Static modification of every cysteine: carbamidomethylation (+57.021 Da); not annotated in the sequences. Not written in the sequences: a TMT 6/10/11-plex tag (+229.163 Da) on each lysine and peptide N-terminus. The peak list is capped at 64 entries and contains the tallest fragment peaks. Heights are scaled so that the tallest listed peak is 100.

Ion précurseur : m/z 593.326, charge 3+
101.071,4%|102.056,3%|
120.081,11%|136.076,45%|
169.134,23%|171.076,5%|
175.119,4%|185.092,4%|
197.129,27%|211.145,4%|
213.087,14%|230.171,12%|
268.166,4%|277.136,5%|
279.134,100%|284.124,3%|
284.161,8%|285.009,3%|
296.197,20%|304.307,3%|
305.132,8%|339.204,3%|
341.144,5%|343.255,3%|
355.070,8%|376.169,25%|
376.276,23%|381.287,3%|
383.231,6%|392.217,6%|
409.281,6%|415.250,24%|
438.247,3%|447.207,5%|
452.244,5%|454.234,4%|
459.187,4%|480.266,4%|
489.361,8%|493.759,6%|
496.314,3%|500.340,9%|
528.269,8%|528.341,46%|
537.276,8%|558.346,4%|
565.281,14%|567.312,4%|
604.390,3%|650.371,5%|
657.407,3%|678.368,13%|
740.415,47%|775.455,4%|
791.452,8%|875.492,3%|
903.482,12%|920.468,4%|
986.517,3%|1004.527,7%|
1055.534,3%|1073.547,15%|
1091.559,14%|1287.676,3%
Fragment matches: 279.134 -> y2, 392.217 -> y3, 875.492 -> y8, 415.250 -> b2, 528.341 -> b3, 740.415 -> b5, 903.482 -> b6, 1004.527 -> b7, 1091.559 -> b8, 1287.676 -> b10, 986.517 -> b7-H2O, 1073.547 -> b8-H2O, 500.340 -> a3, 169.134 -> internal-PV-CO, 185.092 -> internal-SP, 197.129 -> internal-PV, 211.145 -> internal-LP, 213.087 -> internal-PD, 284.161 -> internal-SPV, 296.197 -> internal-PVV, 339.204 -> internal-QLP, 383.231 -> internal-SPVV, 409.281 -> internal-PVVL, 454.234 -> internal-QLPD, 101.071 -> immonium Q, 136.076 -> immonium Y, 230.171 -> whole tag
ID: GQLPDYTSPVVLPY (confidence 99%)
Chemical formula: C81[13C]4H129N16[15N]O24
Monoisotopic mass: 1776.9501 Da
Share of listed intensity explained: 67%
Bond coverage: 9 of 13
Order taken from the database: G1-Q2, P4-D5, P9-V10, P13-Y14

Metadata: Origin (species): Rattus norvegicus. Enzyme used for proteolysis: trypsin. Fragmentation by HCD; spectra measured on Q Exactive HF.